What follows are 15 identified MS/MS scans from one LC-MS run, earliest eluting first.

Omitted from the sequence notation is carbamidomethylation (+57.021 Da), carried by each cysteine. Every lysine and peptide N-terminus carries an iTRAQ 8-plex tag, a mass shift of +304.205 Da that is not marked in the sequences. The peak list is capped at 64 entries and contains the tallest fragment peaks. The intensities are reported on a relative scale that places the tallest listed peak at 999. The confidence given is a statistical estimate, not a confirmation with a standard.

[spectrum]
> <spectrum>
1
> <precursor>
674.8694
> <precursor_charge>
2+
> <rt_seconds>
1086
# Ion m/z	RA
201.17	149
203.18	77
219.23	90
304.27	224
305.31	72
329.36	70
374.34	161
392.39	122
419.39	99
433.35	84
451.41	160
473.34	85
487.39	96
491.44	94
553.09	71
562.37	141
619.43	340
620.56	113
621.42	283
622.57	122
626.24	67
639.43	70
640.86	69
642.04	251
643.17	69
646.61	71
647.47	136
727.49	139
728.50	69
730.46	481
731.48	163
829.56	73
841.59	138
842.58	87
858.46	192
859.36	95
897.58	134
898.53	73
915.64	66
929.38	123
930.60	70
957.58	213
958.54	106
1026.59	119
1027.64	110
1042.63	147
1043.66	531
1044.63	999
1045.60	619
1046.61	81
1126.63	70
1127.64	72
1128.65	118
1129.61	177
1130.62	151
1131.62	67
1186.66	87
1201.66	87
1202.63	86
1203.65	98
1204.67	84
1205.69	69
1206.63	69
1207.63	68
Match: SVQPISEER
Posterior probability: 99%
Other candidates: none close
Precursor error: -4.3 ppm
Precursor neutral mass: 1347.724 Da
Peak annotations:
y2 304.27
y3 433.35
y6 730.46
y7 858.46
y8 957.58
b1 392.39
b2 491.44
b3 619.43
b5 829.56
b2-H2O 473.34
b3+i 620.56
y6+i 731.48
y7+i 859.36
y8+i 958.54

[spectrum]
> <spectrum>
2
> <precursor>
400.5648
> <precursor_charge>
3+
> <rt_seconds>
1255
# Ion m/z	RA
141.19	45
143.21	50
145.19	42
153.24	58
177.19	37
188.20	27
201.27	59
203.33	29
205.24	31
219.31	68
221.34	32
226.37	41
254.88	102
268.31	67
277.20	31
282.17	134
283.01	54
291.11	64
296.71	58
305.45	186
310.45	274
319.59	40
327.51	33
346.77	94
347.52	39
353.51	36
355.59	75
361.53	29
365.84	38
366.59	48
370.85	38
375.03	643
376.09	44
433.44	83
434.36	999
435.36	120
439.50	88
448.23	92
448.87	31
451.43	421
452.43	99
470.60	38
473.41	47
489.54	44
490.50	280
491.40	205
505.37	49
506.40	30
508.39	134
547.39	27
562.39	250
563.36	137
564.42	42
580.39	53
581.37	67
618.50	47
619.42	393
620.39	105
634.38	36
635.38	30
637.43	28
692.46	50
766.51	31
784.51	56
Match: EGSGGGK
Posterior probability: 85%
Other candidates: GADSGGK (5%)
Precursor error: -3.5 ppm
Precursor neutral mass: 1198.673 Da
Peak annotations (best match):
y1 451.43
y2 508.39
y2^2 254.88
y6 766.51
b1 434.36
b5 692.46
y1-H2O 433.44
y2-H2O 490.50
b6^2 or y6-H2O^2 375.03
b1+i 435.36
y1+i 452.43

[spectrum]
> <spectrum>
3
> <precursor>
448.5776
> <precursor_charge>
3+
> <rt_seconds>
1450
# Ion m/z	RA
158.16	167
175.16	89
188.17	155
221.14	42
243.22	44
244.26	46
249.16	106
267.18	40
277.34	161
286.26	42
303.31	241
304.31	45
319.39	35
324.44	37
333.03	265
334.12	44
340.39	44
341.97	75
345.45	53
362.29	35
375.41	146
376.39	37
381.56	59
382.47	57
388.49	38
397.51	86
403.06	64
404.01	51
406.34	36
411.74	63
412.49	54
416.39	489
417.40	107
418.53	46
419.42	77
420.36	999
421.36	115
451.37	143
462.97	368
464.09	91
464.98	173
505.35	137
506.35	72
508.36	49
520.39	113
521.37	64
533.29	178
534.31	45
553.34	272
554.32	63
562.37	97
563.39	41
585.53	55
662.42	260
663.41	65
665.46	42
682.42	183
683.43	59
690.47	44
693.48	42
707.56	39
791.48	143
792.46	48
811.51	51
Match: DIEEHLQR
Posterior probability: 99%
Other candidates: none close
Precursor error: -2.8 ppm
Precursor neutral mass: 1342.711 Da
Peak annotations:
y1 175.16
y2 303.31
y3 416.39
y4 553.34
y4^2 277.34
y5 682.42
y6 811.51
y6^2 406.34
y7^2 462.97
b1 420.36
b2 533.29
b3 662.42
b4 791.48
b5^2 464.98
b7^2 585.53
y1-NH3 158.16
a2 505.35
y3+i 417.40
b1+i 421.36
b2+i 534.31
y4+i 554.32
b3+i 663.41
y5+i 683.43
b4+i 792.46

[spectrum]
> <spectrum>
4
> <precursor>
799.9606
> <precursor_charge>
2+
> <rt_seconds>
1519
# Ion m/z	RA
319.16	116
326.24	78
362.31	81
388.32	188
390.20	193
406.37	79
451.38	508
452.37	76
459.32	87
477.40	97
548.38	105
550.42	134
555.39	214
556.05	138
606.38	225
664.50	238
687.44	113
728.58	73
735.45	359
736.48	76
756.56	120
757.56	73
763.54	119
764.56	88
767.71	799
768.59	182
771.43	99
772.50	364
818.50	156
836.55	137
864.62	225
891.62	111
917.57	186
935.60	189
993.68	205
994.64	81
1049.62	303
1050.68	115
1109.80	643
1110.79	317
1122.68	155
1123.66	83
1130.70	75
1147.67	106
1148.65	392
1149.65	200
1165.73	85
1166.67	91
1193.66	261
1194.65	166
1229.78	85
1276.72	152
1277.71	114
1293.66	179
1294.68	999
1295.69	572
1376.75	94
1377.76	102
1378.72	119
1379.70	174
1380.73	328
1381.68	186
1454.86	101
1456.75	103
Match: TAEETVNVK
Posterior probability: 99%
Other candidates: none close
Precursor error: -4.4 ppm
Precursor neutral mass: 1597.907 Da
Peak annotations:
y1 451.38
y2 550.42
y3 664.50
y4 763.54
y5 864.62
y6 993.68
y7 1122.68
y8 1193.66
b1 406.37
b2 477.40
b3 606.38
b4 735.45
b5 836.55
b6 935.60
b7 1049.62
b8 1148.65
b2-H2O 459.32
b5-H2O 818.50
b6-H2O 917.57
b8-H2O 1130.70
y1+i 452.37
b4+i 736.48
y6+i 994.64
b7+i 1050.68
y7+i 1123.66
b8+i 1149.65
y8+i 1194.65

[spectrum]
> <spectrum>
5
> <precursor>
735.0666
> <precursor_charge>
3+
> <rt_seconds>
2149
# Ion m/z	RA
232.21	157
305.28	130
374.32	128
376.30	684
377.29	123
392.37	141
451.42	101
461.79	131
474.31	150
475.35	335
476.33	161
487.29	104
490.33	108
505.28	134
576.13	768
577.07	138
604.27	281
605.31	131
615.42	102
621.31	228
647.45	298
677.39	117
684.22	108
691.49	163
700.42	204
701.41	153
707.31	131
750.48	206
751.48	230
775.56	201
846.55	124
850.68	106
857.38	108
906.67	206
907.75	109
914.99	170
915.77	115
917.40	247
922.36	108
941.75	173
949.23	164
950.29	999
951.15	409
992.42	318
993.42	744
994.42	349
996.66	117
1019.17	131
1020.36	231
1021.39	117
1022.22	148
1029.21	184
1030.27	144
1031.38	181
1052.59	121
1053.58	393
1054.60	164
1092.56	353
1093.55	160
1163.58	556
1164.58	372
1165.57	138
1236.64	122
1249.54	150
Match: SLAAAGYDVEKNNSR
Posterior probability: 99%
Other candidates: none close
Precursor error: -3.4 ppm
Precursor neutral mass: 2202.178 Da
Peak annotations:
y3 376.30
y4 490.33
y7^2 576.13
y14^2 906.67
b1 392.37
b2 505.28
b4 647.45
b6 775.56
b8 1053.58
b11^2 857.38
b12^2 914.99
b2-H2O 487.29
b5-H2O 700.42
y3+i 377.29
b8+i 1054.60

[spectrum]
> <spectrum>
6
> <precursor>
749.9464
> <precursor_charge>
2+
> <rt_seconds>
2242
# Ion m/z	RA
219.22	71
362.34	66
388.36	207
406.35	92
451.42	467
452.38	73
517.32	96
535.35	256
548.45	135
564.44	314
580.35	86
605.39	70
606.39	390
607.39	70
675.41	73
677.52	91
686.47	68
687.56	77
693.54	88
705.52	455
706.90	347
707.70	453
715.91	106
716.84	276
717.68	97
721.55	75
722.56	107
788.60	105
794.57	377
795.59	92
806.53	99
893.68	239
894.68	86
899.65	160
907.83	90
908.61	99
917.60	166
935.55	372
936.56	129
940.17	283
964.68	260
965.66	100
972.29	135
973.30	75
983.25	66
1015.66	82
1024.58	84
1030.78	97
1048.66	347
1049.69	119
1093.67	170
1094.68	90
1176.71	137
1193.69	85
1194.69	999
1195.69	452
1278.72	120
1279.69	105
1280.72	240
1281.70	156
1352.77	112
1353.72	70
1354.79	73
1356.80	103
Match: TEAVTEIK
Posterior probability: 99%
Other candidates: none close
Precursor error: -5.4 ppm
Precursor neutral mass: 1497.878 Da
Peak annotations:
y1 451.42
y2 564.44
y3 693.54
y4 794.57
y5 893.68
y6 964.68
y7 1093.67
b1 406.35
b2 535.35
b3 606.39
b4 705.52
b5 806.53
b6 935.55
b7 1048.66
y3-H2O 675.41
b2-H2O 517.32
b4-H2O 687.56
b5-H2O 788.60
b6-H2O 917.60
a4 677.52
y1+i 452.38
b3+i 607.39
y4+i 795.59
y5+i 894.68
b6+i 936.56
y6+i 965.66
b7+i 1049.69
y7+i 1094.68

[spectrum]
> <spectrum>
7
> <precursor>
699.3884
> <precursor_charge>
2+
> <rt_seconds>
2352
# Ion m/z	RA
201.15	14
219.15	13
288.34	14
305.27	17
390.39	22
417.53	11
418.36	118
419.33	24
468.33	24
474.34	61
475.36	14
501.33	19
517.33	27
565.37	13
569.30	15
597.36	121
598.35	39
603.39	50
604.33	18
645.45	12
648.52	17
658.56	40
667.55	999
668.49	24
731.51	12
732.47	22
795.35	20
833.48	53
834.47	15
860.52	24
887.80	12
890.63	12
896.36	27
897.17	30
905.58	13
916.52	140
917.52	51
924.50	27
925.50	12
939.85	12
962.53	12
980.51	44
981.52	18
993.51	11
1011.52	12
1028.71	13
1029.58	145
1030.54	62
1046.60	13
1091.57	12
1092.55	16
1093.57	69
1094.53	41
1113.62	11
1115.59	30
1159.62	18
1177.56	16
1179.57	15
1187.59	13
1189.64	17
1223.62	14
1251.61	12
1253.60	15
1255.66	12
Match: LM(ox)TEESVIR
Posterior probability: 90%
Other candidates: none close
Precursor error: +6.0 ppm
Precursor neutral mass: 1396.762 Da
Peak annotations:
y4 474.34
y5 603.39
y6 732.47
y7 833.48
y8 980.51
b1 418.36
b5 924.50
b7-NH3 1093.57
a1 390.39
b1+i 419.33
y4+i 475.36
y5+i 604.33
y7+i 834.47
b5+i 925.50
y8+i 981.52
b7-NH3+i 1094.53

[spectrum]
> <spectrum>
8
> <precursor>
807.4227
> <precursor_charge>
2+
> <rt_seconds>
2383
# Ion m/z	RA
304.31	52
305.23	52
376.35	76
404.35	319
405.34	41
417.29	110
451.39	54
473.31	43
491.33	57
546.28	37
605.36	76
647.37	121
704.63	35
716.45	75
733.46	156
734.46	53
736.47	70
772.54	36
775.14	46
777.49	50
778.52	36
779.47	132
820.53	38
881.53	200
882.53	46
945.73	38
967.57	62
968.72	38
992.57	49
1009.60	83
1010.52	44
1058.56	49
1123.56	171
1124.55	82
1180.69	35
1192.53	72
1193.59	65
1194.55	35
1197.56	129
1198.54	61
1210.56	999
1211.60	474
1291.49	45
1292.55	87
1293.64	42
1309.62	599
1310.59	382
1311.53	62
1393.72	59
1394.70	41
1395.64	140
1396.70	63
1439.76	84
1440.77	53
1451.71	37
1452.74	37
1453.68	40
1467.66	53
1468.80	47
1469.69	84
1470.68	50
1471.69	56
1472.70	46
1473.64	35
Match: VSNQSFTEIER
Posterior probability: 99%
Other candidates: none close
Precursor error: -3.4 ppm
Precursor neutral mass: 1612.831 Da
Peak annotations:
y2 304.31
y3 417.29
y4 546.28
y5 647.37
y7 881.53
y8 1009.60
y9 1123.56
y10 1210.56
b1 404.35
b2 491.33
b3 605.36
b4 733.46
b5 820.53
b6 967.57
b8 1197.56
b10 1439.76
y6-NH3 777.49
y8-NH3 992.57
y10-H2O 1192.53
b2-H2O 473.31
b4-NH3 716.45
b8-NH3 1180.69
a1 376.35
b1+i 405.34
b4+i 734.46
y7+i 882.53
b6+i 968.72
y8+i 1010.52
y9+i 1124.55
b8+i 1198.54
y10+i 1211.60
b10+i 1440.77

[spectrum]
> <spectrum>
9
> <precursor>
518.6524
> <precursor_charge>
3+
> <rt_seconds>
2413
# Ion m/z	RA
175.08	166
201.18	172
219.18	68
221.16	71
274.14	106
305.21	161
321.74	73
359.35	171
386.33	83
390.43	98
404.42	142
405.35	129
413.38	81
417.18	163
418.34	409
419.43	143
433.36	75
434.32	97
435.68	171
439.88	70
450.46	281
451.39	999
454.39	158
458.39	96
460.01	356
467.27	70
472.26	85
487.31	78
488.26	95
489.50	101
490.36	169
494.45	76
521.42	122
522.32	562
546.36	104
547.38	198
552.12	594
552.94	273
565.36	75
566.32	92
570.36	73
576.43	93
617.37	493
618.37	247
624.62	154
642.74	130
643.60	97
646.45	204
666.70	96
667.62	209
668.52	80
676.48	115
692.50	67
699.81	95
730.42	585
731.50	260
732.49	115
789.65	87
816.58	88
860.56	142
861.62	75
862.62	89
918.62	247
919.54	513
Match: ELVSEGIAK
Posterior probability: 90%
Other candidates: none close
Precursor error: +4.4 ppm
Precursor neutral mass: 1552.935 Da
Peak annotations:
y1 451.39
y2 522.32
y4 692.50
b1 434.32
b2 547.38
b3 646.45
b5 862.62
b6 919.54
b6^2 460.01
y1-H2O 433.36
y3-H2O 617.37
b8^2 or y8-H2O^2 552.12
y3-H2O+i 618.37

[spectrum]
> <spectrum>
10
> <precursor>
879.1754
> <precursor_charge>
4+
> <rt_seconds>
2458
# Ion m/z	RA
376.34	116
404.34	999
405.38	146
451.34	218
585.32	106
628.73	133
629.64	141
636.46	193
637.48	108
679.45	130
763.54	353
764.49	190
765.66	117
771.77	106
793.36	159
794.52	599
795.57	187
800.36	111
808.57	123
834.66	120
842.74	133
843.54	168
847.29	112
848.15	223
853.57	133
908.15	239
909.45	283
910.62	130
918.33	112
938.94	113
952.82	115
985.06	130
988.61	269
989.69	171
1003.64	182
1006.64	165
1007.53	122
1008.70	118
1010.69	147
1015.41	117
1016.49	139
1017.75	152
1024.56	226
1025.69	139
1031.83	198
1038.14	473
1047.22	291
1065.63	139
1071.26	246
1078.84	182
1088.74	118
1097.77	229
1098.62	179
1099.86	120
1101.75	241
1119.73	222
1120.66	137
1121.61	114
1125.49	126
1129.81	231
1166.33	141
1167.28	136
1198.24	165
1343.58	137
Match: VPFDAATLHTSTAM(ox)AAQHGM(ox)DDDGTGQK
Posterior probability: 99%
Other candidates: none close
Precursor error: -1.0 ppm
Precursor neutral mass: 3512.672 Da
Peak annotations:
y1 451.34
y3 636.46
y5 794.52
y6 909.45
y7 1024.56
y10 1343.58
y16^2 985.06
y19^2 1129.81
y20^2 1198.24
b1 404.34
b4 763.54
b5 834.66
b7 1006.64
b8 1119.73
b10^2 679.45
b17^2 1017.75
b7-H2O 988.61
a1 376.34
b1+i 405.38
b4+i 764.49
y5+i 795.57
y6+i 910.62
b7-H2O+i 989.69
y7+i 1025.69
b8+i 1120.66

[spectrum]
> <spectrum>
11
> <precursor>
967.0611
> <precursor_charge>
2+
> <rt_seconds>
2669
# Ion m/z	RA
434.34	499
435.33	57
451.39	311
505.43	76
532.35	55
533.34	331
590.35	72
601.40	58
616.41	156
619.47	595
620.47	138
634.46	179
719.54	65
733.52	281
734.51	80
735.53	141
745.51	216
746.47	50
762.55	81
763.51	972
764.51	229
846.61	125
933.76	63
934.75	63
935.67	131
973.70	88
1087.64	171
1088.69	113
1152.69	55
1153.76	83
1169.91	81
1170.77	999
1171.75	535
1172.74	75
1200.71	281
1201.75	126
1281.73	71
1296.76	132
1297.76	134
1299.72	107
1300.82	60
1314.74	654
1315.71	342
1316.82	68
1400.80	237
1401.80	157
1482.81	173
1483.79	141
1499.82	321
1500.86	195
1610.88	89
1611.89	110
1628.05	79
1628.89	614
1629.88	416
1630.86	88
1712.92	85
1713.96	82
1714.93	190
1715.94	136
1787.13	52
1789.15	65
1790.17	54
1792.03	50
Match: EVTEPLNLNPAK
Posterior probability: 99%
Other candidates: none close
Precursor error: -3.4 ppm
Precursor neutral mass: 1932.108 Da
Peak annotations:
y1 451.39
y3 619.47
y4 733.52
y5 846.61
y8 1170.77
y9 1299.72
y10 1400.80
y11 1499.82
b1 434.34
b2 533.34
b3 634.46
b4 763.51
b6 973.70
b7 1087.64
b8 1200.71
b9 1314.74
b11 1482.81
y3-H2O 601.40
y8-H2O 1152.69
y8-NH3 1153.76
y9-H2O 1281.73
b3-H2O 616.41
b4-H2O 745.51
b9-H2O 1296.76
b9-NH3 1297.76
a4 735.53
b1+i 435.33
y3+i 620.47
y4+i 734.51
b4+i 764.51
b7+i 1088.69
y8+i 1171.75
b8+i 1201.75
y9+i 1300.82
b9+i 1315.71
y10+i 1401.80
b11+i 1483.79
y11+i 1500.86

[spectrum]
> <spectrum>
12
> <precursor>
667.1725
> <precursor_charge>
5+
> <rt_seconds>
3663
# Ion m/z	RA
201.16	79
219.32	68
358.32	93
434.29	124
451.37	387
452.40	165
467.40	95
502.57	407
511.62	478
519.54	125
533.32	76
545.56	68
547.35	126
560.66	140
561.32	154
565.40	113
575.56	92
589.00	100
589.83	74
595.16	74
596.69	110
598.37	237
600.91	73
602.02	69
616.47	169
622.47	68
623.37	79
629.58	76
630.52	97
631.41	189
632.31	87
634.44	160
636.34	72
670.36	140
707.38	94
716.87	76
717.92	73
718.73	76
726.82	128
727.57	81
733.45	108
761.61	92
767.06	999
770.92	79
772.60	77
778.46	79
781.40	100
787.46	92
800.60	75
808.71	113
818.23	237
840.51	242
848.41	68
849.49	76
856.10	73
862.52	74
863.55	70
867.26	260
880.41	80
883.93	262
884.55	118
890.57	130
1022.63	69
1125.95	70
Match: ELSVM(ox)NSEELISFPLKEYFK
Posterior probability: 99%
Other candidates: none close
Precursor error: +2.1 ppm
Precursor neutral mass: 3330.826 Da
Peak annotations:
y1 451.37
y2 598.37
y3 761.61
y4 890.57
y7^2 767.06
y8^2 840.51
y16^3 867.26
b1 434.29
b2 547.35
b3 634.44
b4 733.45
b5 880.41
b10^2 726.82
b3-H2O 616.47
b5-H2O 862.52
y15^3 or b12-H2O^2 818.23

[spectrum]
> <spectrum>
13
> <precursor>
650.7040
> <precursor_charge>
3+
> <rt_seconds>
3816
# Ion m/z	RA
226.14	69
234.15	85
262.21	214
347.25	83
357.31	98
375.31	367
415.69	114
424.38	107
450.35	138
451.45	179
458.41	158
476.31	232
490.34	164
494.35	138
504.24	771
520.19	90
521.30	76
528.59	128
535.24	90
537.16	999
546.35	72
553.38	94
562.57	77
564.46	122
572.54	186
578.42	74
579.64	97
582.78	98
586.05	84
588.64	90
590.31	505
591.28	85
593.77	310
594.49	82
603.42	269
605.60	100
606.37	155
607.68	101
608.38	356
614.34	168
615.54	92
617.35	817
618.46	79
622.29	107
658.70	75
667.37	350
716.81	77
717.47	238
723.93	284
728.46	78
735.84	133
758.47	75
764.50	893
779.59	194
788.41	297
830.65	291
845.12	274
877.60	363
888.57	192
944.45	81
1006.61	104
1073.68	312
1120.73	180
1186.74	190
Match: NAININELFIEISR
Posterior probability: 99%
Other candidates: none close
Precursor error: +0.7 ppm
Precursor neutral mass: 1949.090 Da
Peak annotations:
y2 262.21
y3 375.31
y6 764.50
y7 877.60
y8 1006.61
y9 1120.73
b2 490.34
b3 603.42
b4 717.47
b5 830.65
b7 1073.68
b7^2 537.16
b8 1186.74
b8^2 593.77
b9^2 667.37
b10^2 723.93
b11^2 788.41
b12^2 845.12
b13^2 888.57
y3-H2O 357.31
y10-H2O^2 608.38
b7-H2O^2 528.59
b9-H2O^2 658.70
b11-H2O^2 779.59
y4 or y8^2 504.24
y5 or y10^2 617.35

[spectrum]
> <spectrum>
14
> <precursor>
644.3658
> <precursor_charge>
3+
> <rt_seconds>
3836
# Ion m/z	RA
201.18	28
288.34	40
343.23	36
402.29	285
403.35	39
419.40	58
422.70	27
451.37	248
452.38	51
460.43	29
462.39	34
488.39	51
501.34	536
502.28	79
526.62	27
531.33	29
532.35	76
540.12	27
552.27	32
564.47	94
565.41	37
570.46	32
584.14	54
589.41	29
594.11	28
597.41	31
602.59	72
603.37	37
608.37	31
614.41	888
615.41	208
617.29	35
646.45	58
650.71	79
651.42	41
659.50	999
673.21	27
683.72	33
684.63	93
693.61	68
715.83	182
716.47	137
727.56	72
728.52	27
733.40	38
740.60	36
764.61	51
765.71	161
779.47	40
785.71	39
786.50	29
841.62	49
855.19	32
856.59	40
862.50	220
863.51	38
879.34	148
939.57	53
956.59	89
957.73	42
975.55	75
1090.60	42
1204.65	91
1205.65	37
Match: NLNSEIDNILVNLR
Posterior probability: 99%
Other candidates: none close
Precursor error: -1.8 ppm
Precursor neutral mass: 1930.076 Da
Peak annotations:
y2 288.34
y3 402.29
y4 501.34
y5 614.41
y6 727.56
y7 841.62
y8 956.59
b1 419.40
b2 532.35
b3 646.45
b4 733.40
b5 862.50
b6 975.55
b7 1090.60
b8 1204.65
b9^2 659.50
b10^2 715.83
b11^2 765.71
b13^2 879.34
y5-NH3 597.41
y8-NH3 939.57
y3+i 403.35
y4+i 502.28
y5+i 615.41
y6+i 728.52
b5+i 863.51
y8+i 957.73
b8+i 1205.65

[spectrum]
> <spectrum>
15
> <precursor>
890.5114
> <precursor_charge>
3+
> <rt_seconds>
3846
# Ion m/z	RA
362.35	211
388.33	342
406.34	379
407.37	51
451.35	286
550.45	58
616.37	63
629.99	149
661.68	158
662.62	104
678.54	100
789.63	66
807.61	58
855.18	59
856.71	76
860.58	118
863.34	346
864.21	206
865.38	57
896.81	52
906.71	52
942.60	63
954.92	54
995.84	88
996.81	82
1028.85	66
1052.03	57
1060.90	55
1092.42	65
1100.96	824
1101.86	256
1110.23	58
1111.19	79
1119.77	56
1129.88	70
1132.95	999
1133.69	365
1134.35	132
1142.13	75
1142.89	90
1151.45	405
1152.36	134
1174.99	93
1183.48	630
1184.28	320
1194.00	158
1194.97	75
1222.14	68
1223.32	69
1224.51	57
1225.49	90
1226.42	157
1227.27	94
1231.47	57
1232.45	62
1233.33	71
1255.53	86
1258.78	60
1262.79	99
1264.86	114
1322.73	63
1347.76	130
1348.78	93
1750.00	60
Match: TPLFDQIIDM(ox)LRVEQVK
Posterior probability: 99%
Other candidates: none close
Precursor error: +1.5 ppm
Precursor neutral mass: 2668.512 Da
Peak annotations:
y1 451.35
y2 550.45
y3 678.54
y4 807.61
y5 906.71
y8 1322.73
y12^2 896.81
y16^2 1132.95
b1 406.34
b3 616.37
b7 1119.77
b9 1347.76
b15^2 1060.90
b16^2 1110.23
y4-H2O 789.63
b5-H2O 860.58
b1+i 407.37
b9+i 1348.78

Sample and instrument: In terms of species, the sample is from Rattus rattus. Proteins digested, iTRAQ 8-plex labelled, pooled, fractionated by liquid chromatography (fractions each run separately), analysed by LC-MS/MS on LTQ Orbitrap Velos. Recorded for this sample: material: INS-1E insulinoma cells; strain: INS-1E. Digestion protease: trypsin. Spectra were recorded on LTQ Orbitrap Velos using CID fragmentation. Expect fragment mass errors of up to 0.5 m/z.